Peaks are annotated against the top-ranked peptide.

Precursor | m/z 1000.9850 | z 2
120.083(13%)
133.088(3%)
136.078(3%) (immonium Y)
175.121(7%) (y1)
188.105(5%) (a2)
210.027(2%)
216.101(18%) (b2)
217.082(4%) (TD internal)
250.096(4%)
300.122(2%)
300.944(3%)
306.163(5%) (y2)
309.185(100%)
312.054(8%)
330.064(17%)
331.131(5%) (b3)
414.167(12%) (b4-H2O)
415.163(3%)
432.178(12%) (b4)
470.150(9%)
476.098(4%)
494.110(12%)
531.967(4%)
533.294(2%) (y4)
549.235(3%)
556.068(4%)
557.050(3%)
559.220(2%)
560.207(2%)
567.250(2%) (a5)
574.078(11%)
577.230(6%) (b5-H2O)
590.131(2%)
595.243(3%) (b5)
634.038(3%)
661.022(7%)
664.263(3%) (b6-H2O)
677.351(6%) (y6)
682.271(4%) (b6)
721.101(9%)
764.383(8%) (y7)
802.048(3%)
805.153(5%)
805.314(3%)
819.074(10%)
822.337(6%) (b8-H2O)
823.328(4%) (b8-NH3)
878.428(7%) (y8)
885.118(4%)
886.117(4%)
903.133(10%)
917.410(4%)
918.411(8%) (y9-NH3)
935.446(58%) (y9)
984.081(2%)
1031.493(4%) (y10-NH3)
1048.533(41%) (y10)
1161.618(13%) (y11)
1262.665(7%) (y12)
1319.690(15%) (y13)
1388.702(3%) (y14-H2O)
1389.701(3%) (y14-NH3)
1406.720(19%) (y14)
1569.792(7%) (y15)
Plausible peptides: {"NTDTYSGTIIGNSGSNLMR": 0.99}
Mods: none
Chemical formula: C81H133N25O32S
Theoretical neutral mass: 1999.9269 Da
Bonds covered: 15 of 18
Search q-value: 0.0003
Residues whose order the peaks leave open: N1-T2, G14-S15, N16-L17

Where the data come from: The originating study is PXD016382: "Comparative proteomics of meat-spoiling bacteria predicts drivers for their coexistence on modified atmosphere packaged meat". Sample conditions: material: bacterial cells; medium: meat simulation medium; time: exponential growth phase. Digestion protease: trypsin. The mass spectrometer used was Q Exactive HF-X, with HCD as the fragmentation method.